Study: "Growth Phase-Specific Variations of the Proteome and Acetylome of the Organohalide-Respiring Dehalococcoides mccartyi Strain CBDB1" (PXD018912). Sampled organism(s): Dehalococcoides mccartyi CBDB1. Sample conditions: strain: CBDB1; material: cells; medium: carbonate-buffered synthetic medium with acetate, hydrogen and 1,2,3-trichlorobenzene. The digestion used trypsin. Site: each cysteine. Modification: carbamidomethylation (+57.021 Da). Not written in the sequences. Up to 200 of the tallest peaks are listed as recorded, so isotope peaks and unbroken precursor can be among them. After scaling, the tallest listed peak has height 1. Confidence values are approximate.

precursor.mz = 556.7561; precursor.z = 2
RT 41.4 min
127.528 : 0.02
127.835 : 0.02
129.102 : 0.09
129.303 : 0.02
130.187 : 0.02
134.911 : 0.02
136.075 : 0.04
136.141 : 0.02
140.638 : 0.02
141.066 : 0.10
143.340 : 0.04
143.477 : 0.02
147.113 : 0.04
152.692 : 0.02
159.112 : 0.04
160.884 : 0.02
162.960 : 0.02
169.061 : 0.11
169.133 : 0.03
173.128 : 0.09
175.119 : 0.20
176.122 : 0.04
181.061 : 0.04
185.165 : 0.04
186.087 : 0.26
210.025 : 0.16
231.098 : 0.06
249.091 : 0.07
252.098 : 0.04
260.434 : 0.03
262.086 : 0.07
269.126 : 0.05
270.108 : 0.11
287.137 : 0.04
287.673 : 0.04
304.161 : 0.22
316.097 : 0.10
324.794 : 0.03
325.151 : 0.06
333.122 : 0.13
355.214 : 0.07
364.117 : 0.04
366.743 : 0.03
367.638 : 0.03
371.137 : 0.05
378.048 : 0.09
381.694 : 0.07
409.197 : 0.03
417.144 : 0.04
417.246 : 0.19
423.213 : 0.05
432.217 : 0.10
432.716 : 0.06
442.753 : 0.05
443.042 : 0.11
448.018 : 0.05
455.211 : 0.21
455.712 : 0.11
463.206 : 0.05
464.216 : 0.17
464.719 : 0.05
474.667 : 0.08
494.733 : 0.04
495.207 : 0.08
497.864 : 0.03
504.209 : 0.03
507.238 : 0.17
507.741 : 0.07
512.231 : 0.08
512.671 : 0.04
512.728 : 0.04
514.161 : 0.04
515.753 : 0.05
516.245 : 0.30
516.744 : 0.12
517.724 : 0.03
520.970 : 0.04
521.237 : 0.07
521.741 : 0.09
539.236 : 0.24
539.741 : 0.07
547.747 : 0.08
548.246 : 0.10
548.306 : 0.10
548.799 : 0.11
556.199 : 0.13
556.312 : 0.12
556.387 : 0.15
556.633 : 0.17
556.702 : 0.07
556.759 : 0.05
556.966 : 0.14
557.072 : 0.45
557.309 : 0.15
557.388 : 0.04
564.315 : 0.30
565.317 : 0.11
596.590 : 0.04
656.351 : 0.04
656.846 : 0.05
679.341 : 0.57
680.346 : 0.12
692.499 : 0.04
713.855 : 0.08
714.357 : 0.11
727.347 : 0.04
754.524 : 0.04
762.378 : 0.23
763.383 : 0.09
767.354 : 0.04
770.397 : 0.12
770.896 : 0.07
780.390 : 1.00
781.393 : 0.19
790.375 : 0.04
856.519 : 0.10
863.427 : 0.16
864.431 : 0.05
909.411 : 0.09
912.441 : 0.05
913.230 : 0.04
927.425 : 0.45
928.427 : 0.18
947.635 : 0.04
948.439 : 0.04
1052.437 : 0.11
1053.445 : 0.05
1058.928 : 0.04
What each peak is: 175.119 [y1], 304.161 [y2], 417.246 [y3], 564.315 [y4], 679.341 [y5], 780.390 [y6], 927.425 [y7], 464.216 [y7^2], 521.237 [y8^2], 186.087 [b2], 333.122 [b3], 287.137 [y2-NH3], 762.378 [y6-H2O], 381.694 [y6-H2O^2], 863.427 [y7-CH4SO], 909.411 [y7-H2O], 432.217 [y7-CH4SO^2], 455.211 [y7-H2O^2], 512.231 [y8-H2O^2], 169.061 [b2-NH3], 269.126 [b3-CH4SO], 316.097 [b3-NH3], 417.144 [b4-NH3], 547.747 [precursor-H2O^2], 548.246 [precursor-NH3^2], 556.759 [precursor^2], 249.091 [internal-M[Oxidation]T], 262.086 [internal-NM[Oxidation]], 364.117 [internal-M[Oxidation]TD], 176.122 [y1 13C], 432.716 [y7-CH4SO^2 13C], 455.712 [y7-H2O^2 13C], 464.719 [y7^2 13C], 512.728 [y8-H2O^2 13C], 565.317 [y4 13C], 680.346 [y5 13C], 763.383 [y6-H2O 13C], 781.393 [y6 13C], 864.431 [y7-CH4SO 13C], 928.427 [y7 13C]
Rank 1: ANM[Oxidation]TDFLER - 99%
Modifications: oxidation on M3; Formula: C46H73N13O17S; Monoisotopic mass: 1111.4968 Da; Mass error: +0.8 ppm; Backbone bonds with an ion: 8 of 8; Source protein: Iron-regulated ABC transporter, atp-binding protein, SufC (sufC, A0A916KMC0); Residues: 124-132; Protein's organism: Dehalococcoides mccartyi; Measured neutral mass: 1111.498 Da; Residues the ladder does not order: none